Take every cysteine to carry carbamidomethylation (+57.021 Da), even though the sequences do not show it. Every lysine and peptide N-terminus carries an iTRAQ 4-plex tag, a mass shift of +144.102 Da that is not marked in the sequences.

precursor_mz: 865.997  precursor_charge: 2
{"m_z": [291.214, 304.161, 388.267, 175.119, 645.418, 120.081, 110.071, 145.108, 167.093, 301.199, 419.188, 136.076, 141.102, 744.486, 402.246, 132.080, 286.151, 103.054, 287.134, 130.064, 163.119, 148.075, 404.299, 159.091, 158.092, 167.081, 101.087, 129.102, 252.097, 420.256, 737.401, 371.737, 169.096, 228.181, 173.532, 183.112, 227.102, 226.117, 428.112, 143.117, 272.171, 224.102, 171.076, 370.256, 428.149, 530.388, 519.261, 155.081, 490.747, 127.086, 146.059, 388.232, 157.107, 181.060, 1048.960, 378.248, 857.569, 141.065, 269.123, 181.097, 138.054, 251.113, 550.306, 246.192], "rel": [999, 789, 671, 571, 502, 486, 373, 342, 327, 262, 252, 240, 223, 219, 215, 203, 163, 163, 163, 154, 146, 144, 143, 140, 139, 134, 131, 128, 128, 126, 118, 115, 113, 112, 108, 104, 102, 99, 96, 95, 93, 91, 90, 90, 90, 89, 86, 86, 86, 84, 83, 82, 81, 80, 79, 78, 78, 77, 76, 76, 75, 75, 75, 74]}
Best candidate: LKDVLLQVDDER (99%)
Chemical formula: C70[13C]6H131N19[15N]2O24
Bonds covered: 8 of 11
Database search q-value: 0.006
Taxon: Homo sapiens
Measured neutral mass: 1729.979 Da
Residues whose order the peaks leave open: L6-D9
Peak identities:
304.161  y2
175.119  y1
645.418  b3
145.108  cleaved tag
419.188  y3
744.486  b4
286.151  y2-H2O
287.134  y2-NH3
158.092  y1-NH3
737.401  y11^2
530.388  b2
157.107  y1-H2O
857.569  b5

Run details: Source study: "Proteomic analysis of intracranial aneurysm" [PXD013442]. The sample is from Homo sapiens. Sample details: material: brain vessel tissue; groups in itraq mix: control and three intracranial aneurysm subgroups (pooled). The sample was digested using trypsin. Measured on LTQ Orbitrap (HCD).